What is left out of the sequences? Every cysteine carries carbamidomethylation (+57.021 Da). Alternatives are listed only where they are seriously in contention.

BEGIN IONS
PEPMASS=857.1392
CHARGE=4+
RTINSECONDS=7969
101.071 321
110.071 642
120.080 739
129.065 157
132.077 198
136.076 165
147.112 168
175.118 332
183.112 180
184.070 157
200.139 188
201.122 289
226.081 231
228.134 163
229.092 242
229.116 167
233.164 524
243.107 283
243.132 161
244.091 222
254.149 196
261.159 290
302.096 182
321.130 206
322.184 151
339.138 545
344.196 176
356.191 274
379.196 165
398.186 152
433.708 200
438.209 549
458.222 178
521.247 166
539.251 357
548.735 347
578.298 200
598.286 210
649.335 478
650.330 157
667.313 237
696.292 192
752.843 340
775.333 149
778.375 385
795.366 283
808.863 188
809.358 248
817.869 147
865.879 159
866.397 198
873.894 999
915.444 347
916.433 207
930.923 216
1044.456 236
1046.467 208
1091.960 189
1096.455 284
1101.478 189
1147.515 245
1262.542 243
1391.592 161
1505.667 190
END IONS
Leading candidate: SNHVTQQADDLENNINQLEDTMHEAQQFR (0.99)
Chemical formula: C140H217N45O54S
Mass error: -1.8 ppm
Matched intensity: 76%
Stretches of unproven order: S1-H3, L11-E12, N13-I15, N16-Q17
Peak identities:
Q immonium	101.071
H immonium	110.071
F immonium	120.080
y1	175.118
VT-H2O internal	183.112
b2-H2O	184.070
NI-CO internal	200.139
VT internal	201.122
EN-H2O internal	226.081
NI internal	228.134
NN internal	229.092
DL internal	229.116
NQ internal	243.107
LE internal	243.132
EN internal	244.091
ADD internal	302.096
b3-H2O	321.130
y2	322.184
b3	339.138
INQ internal	356.191
b7²⁺	398.186
b8²⁺	433.708
b4	438.209
y7²⁺	458.222
b5-H2O	521.247
b5	539.251
b10²⁺	548.735
y4	578.298
y5	649.335
b6	667.313
y11²⁺	696.292
y12²⁺	752.843
b14-NH3²⁺	775.333
y6	778.375
b7	795.366
b8	866.397
y14²⁺	873.894
y7	915.444
y17²⁺	1044.456
y8	1046.467
b10	1096.455
y9	1147.515
y10	1262.542
y11	1391.592

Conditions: The protease used was trypsin. The spectra come from Q Exactive, and fragmentation was by HCD.